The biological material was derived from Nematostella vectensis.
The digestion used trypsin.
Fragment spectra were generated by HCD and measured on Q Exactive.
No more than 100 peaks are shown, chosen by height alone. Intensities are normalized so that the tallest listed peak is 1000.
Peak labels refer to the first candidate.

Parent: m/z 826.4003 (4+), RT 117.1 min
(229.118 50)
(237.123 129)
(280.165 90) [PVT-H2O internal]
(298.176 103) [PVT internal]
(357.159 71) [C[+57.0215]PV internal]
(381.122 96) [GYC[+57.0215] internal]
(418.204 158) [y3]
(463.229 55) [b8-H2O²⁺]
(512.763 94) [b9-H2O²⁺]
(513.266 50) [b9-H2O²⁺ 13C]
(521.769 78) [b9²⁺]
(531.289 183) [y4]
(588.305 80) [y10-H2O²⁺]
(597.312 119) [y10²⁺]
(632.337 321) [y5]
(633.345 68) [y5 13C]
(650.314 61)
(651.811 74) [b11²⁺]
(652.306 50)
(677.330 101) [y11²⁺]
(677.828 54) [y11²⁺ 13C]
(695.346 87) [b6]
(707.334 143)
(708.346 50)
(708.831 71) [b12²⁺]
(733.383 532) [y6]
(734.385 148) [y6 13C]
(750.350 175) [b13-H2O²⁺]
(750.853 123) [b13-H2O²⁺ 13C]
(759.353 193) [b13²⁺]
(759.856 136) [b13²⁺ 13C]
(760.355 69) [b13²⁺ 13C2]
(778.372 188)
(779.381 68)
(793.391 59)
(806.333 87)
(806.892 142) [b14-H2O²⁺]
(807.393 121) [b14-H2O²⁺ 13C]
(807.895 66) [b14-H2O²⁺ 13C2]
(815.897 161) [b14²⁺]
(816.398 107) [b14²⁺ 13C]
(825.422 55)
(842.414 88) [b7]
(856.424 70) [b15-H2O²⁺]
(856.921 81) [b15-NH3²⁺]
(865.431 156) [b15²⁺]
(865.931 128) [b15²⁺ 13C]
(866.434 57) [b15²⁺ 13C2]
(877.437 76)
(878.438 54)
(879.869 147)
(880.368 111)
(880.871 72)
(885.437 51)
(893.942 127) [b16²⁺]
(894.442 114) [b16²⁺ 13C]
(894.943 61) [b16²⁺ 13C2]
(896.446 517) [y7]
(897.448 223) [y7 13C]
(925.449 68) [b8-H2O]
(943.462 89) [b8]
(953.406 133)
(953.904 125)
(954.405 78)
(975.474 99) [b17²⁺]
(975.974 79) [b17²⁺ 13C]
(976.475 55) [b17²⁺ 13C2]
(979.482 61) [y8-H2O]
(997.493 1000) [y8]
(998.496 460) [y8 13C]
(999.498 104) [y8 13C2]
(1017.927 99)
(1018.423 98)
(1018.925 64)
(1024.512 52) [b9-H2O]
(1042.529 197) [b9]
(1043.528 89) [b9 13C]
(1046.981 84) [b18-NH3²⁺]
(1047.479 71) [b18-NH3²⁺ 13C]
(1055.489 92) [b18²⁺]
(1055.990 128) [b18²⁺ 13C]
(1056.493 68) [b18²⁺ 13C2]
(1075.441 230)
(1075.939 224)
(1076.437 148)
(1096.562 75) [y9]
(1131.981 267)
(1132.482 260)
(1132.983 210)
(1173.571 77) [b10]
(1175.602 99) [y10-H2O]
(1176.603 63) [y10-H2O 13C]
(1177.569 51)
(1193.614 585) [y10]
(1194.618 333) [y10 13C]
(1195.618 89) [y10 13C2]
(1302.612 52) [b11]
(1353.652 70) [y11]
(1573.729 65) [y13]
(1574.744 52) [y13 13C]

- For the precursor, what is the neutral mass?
  It comes to 3301.572 Da, via (m/z − 1.00728) × 4.

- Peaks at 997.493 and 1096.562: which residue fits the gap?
  Observed difference: 99.069. Matching residue: valine (V). Residue mass: 99.068.

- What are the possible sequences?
  KHENSVFTVMENTLVGYC[+57.0215]PVTYTTLNER
Certainty: confident, 99%

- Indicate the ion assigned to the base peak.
  The peak at m/z 997.493 comes from y8, that is, the last 8 residues (TYTTLNER), charge 1+.

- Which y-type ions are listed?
  y3, y4, y5, y6, y7, y8, y9, y10, y11 and y13.